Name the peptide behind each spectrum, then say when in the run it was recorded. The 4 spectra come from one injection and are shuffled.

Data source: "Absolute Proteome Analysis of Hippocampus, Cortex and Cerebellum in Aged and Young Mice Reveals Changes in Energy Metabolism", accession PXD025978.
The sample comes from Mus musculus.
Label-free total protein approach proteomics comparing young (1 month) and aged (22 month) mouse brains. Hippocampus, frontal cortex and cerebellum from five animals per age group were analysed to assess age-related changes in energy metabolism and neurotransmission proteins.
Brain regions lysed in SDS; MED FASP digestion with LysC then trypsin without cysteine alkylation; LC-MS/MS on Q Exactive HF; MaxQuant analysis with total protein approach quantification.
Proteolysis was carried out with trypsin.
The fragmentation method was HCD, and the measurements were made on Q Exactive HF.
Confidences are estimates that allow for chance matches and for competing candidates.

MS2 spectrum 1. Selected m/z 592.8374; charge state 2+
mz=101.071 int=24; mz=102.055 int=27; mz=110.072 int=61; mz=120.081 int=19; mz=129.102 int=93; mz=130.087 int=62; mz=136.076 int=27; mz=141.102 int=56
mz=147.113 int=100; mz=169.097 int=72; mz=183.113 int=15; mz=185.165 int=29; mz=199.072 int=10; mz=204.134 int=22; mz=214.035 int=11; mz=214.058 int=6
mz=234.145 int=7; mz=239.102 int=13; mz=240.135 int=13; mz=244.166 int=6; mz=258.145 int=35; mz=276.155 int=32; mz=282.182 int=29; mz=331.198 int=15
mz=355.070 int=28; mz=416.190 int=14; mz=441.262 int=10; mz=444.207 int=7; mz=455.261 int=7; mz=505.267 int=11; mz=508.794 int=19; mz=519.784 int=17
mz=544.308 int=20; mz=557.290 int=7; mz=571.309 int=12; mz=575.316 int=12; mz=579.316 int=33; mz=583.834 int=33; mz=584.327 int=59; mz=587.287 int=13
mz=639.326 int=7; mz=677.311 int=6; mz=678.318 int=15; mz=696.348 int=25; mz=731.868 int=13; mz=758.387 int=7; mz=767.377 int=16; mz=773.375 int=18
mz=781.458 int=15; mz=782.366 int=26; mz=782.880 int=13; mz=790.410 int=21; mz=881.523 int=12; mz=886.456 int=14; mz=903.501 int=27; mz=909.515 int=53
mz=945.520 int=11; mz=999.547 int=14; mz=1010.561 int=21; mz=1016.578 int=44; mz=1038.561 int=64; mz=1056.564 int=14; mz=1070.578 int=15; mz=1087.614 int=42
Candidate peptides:
1. PALIRETQEK: 0.99
Fragment ions: {"147.113": "y1", "276.155": "y2", "505.267": "y4", "790.410": "y6", "903.501": "y7", "1016.578": "y8", "508.794": "y8^2", "1087.614": "y9", "544.308": "y9^2", "169.097": "b2", "282.182": "b3", "781.458": "b7", "909.515": "b8", "455.261": "b8^2", "1038.561": "b9", "519.784": "b9^2", "129.102": "y1-H2O", "130.087": "y1-NH3", "258.145": "y2-H2O", "773.375": "y6-NH3", "886.456": "y7-NH3", "999.547": "y8-NH3", "1070.578": "y9-NH3", "141.102": "a2", "881.523": "a8", "1010.561": "a9", "583.834": "precursor-H2O^2", "584.327": "precursor-NH3^2", "101.071": "imm(Q)", "102.055": "imm(E)"}
Recorded at 34.7 min

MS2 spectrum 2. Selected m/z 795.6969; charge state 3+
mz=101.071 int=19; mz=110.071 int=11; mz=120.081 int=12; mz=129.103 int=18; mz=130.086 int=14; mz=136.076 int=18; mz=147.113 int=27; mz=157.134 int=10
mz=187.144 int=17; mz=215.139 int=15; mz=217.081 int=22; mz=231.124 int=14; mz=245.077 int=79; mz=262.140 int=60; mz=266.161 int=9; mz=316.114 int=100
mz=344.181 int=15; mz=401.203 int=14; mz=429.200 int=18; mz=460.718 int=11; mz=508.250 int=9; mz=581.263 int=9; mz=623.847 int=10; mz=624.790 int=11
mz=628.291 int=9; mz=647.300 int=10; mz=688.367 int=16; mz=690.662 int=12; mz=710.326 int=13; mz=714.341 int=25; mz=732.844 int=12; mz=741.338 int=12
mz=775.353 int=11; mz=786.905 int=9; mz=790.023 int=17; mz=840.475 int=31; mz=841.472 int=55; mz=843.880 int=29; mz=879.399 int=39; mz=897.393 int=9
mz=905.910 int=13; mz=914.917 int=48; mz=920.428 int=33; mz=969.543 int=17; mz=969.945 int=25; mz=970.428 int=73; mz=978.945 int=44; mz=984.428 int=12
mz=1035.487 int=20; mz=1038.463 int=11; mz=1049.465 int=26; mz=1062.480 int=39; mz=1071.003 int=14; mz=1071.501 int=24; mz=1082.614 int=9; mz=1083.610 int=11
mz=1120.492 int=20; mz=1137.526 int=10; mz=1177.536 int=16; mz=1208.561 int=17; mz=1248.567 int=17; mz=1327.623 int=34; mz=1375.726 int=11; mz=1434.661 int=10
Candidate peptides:
1. N[+0.9840]EAIQAAHDSVAQEGQCRVDDK: 0.98
Fragment ions: {"147.113": "y1", "262.140": "y2", "920.428": "y8", "460.718": "y8^2", "1049.465": "y9", "1177.536": "y10", "1248.567": "y11", "624.790": "y11^2", "1434.661": "y13", "775.353": "y14^2", "843.880": "y15^2", "879.399": "y16^2", "914.917": "y17^2", "978.945": "y18^2", "1035.487": "y19^2", "690.662": "y19^3", "1071.003": "y20^2", "714.341": "y20^3", "245.077": "b2", "316.114": "b3", "429.200": "b4", "628.291": "b6", "1038.463": "b10", "1137.526": "b11", "1208.561": "b12", "1062.480": "b20^2", "129.103": "y1-H2O", "130.086": "y1-NH3", "905.910": "y17-H2O^2", "969.945": "y18-H2O^2", "970.428": "y18-NH3^2", "1120.492": "b11-NH3", "217.081": "a2", "401.203": "a4", "790.023": "precursor-NH3^3", "101.071": "imm(Q)", "110.071": "imm(H)", "1071.501": "y20^2+i"}
Recorded at 47.2 min

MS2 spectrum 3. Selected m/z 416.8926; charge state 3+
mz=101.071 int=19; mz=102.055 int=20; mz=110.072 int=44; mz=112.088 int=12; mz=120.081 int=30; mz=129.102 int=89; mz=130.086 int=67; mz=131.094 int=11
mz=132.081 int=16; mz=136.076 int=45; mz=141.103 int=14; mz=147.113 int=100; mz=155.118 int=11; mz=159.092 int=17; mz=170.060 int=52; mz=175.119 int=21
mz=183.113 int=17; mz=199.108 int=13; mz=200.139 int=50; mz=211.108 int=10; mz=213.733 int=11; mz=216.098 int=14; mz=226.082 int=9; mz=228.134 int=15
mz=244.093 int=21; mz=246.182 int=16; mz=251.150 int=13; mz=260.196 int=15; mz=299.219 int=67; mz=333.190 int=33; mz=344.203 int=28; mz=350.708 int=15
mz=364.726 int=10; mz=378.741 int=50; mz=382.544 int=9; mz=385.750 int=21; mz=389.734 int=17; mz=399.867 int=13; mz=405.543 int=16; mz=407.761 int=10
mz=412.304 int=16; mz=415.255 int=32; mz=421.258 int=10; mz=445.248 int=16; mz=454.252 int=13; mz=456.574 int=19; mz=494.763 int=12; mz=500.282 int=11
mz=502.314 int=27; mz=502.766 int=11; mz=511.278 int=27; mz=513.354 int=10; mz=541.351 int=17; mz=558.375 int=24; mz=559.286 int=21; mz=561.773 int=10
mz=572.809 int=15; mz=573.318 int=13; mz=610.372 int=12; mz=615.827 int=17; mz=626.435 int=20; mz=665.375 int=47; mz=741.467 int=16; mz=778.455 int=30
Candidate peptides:
1. NLNELYQRAK: 0.90
Fragment ions: {"147.113": "y1", "502.314": "y4", "665.375": "y5", "333.190": "y5^2", "778.455": "y6", "389.734": "y6^2", "454.252": "y7^2", "511.278": "y8^2", "228.134": "b2", "129.102": "y1-H2O", "130.086": "y1-NH3", "445.248": "y7-H2O^2", "502.766": "y8-NH3^2", "211.108": "b2-NH3", "200.139": "a2", "101.071": "imm(Q)", "102.055": "imm(E)", "112.088": "imm(R-NH3)", "136.076": "imm(Y)"}
Recorded at 40.5 min

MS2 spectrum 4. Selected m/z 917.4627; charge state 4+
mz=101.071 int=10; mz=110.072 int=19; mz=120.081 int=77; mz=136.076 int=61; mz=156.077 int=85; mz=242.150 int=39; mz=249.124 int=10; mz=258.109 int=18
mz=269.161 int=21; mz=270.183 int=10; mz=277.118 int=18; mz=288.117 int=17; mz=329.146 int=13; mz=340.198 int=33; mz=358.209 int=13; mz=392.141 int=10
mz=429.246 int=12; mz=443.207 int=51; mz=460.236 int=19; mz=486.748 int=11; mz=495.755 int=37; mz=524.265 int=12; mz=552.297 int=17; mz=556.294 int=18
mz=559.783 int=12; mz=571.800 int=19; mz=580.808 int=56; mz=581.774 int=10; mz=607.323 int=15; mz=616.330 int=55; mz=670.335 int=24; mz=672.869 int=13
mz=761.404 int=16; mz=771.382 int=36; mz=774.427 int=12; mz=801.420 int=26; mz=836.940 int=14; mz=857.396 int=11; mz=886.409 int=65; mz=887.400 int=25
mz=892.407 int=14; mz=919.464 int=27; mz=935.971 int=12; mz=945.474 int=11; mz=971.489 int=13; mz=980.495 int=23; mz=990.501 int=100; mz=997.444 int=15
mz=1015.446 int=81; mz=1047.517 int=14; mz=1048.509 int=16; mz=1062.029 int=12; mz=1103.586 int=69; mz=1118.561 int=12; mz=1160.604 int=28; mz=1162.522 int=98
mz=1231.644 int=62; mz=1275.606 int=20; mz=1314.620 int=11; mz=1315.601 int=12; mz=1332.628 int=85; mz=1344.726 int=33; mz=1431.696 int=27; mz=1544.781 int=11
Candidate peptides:
1. TDLRFQSAAIGALQEASEAYLVGLFEDTNLCAIH: 0.99
Fragment ions: {"156.077": "y1", "269.161": "y2", "340.198": "y3", "443.207": "y4", "556.294": "y5", "670.335": "y6", "771.382": "y7", "886.409": "y8", "1015.446": "y9", "1162.522": "y10", "1275.606": "y11", "1332.628": "y12", "1431.696": "y13", "1544.781": "y14", "919.464": "b8", "460.236": "b8^2", "990.501": "b9", "495.755": "b9^2", "1103.586": "b10", "552.297": "b10^2", "1160.604": "b11", "580.808": "b11^2", "1231.644": "b12", "616.330": "b12^2", "1344.726": "b13", "672.869": "b13^2", "801.420": "b15^2", "836.940": "b16^2", "980.495": "b19^2", "1062.029": "b20^2", "1118.561": "b21^2", "997.444": "y9-H2O", "1314.620": "y12-H2O", "1315.601": "y12-NH3", "486.748": "b9-H2O^2", "571.800": "b11-H2O^2", "607.323": "b12-H2O^2", "935.971": "b18-H2O^2", "971.489": "b19-H2O^2", "242.150": "int. LQ", "249.124": "int. FE-CO", "258.109": "int. QE", "270.183": "int. LVG", "277.118": "int. FE", "288.117": "int. EAS", "329.146": "int. QEA", "101.071": "imm(Q)", "110.072": "imm(H)", "120.081": "imm(F)", "136.076": "imm(Y)"}
Recorded at 106.2 min